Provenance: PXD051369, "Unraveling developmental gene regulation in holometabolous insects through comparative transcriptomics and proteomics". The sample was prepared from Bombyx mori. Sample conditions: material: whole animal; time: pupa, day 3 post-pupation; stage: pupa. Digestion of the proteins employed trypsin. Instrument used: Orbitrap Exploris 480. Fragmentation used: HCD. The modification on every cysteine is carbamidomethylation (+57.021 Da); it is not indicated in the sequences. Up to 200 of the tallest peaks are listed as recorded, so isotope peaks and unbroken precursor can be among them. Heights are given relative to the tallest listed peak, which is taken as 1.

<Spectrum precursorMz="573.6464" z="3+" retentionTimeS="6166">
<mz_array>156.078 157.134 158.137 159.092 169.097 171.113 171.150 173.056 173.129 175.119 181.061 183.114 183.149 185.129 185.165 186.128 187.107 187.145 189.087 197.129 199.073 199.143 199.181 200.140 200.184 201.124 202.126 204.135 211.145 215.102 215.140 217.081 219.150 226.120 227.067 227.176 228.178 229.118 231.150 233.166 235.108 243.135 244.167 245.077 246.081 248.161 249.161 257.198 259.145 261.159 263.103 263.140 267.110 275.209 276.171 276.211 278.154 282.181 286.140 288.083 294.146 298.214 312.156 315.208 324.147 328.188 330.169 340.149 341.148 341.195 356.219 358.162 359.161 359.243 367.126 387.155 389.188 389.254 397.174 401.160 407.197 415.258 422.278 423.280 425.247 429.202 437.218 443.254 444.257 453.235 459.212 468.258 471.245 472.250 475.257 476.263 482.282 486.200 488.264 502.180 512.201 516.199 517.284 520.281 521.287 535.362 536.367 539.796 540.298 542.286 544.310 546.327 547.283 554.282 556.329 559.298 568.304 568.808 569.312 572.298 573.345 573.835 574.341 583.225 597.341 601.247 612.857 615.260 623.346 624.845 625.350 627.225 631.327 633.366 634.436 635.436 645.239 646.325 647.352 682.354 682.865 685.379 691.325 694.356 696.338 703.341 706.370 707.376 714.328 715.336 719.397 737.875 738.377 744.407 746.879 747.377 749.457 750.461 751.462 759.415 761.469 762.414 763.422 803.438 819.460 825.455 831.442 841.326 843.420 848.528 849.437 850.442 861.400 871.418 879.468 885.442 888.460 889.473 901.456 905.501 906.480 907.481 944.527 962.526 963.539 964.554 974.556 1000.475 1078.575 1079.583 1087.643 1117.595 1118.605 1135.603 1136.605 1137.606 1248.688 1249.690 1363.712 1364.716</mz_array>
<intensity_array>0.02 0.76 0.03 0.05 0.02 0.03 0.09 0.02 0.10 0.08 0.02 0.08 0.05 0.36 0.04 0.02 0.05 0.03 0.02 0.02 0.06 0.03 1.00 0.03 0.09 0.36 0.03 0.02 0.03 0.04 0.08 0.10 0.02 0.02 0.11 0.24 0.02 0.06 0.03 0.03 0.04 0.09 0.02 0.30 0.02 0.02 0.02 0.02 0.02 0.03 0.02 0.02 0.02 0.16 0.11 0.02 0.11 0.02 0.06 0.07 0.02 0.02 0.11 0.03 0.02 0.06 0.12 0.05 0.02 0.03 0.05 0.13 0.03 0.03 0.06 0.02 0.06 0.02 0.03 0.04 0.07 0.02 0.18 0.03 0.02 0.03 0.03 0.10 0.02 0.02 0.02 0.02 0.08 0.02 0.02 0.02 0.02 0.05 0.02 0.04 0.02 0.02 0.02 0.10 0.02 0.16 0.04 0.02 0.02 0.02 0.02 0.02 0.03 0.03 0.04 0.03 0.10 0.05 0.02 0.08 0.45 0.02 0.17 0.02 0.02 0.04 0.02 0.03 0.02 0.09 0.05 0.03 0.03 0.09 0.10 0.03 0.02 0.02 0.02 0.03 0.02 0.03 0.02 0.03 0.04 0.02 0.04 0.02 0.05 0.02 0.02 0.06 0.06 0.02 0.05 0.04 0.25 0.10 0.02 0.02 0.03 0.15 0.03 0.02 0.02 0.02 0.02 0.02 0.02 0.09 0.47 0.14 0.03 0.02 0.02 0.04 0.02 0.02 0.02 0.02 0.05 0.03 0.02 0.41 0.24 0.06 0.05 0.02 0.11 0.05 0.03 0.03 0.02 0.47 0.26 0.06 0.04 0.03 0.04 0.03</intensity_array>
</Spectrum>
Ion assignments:
- 199.18: a2
- 200.18: a2 M+1
- 227.18: b2
- 228.18: b2 M+1
- 257.20: y2-H2O
- 275.21: y2
- 276.21: y2 M+1
- 286.14: internal-DIG
- 288.08: internal-GDD
- 328.19: internal-DVL
- 340.15: internal-IED-H2O
- 356.22: b3
- 358.16: internal-IED
- 387.16: internal-GDDV
- 389.25: internal-LFK
- 422.28: y3
- 423.28: y3 M+1
- 429.20: internal-DVDV
- 443.25: a4
- 444.26: a4 M+1
- 453.24: b4-H2O
- 471.25: b4
- 472.25: b4 M+1
- 475.26: internal-DVLF
- 482.28: y8(2+)
- 535.36: y4
- 536.37: y4 M+1
- 539.80: y9(2+)
- 540.30: y9(2+) M+1
- 559.30: y10-H2O(2+)
- 568.30: y10(2+)
- 568.81: y10(2+) M+1
- 569.31: y10(2+) M+2
- 623.35: b6-H2O
- 624.85: y11(2+)
- 625.35: y11(2+) M+1
- 634.44: y5
- 635.44: y5 M+1
- 682.35: y12(2+)
- 737.88: y13-H2O(2+)
- 738.38: b7-H2O
- 746.88: y13(2+)
- 747.38: y13(2+) M+1
- 749.46: y6
- 750.46: y6 M+1
- 751.46: y6 M+2
- 848.53: y7
- 1078.58: y9
- 1079.58: y9 M+1
- 1117.60: y10-H2O
- 1118.61: y10-H2O M+1
- 1135.60: y10
- 1136.61: y10 M+1
- 1137.61: y10 M+2
- 1248.69: y11
- 1249.69: y11 M+1
- 1363.71: y12
- 1364.72: y12 M+1
Top hit: LIEDIGDDVDVLFKK 99%
Bond coverage: 12 of 14
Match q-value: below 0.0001
Organism: Bombyx mori
Neutral mass: 1717.917 Da
Order not fixed by the main ion series: none
Probable second peptide in the scan: AIISEILEMK/2 at m/z 573.83, with b2 185.13, y2 278.15, b3 298.21, y3 407.20, y4 520.28, y5 633.37, y6 762.41, y7 849.44, y8 962.53